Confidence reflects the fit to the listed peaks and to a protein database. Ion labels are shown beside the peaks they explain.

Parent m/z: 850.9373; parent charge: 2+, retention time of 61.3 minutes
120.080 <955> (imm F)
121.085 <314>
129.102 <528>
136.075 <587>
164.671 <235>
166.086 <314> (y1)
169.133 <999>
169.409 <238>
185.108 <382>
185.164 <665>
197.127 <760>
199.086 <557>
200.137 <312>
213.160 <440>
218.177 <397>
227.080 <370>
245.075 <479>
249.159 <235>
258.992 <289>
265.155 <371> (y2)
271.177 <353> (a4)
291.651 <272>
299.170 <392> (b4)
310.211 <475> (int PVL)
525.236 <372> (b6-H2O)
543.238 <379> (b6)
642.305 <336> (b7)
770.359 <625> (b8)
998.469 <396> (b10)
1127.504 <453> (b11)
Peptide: AAGVEDVQIDEPVLVF
Estimated confidence: firm
Other candidates: none in contention
Modified residues: none
Theoretical neutral mass: 1699.8669 Da
Error: -4.0 ppm
Specificity: one end was not made by the enzyme

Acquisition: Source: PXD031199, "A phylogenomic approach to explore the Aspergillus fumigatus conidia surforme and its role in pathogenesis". For digestion, trypsin was used. Acquisition was done on Q Exactive HF.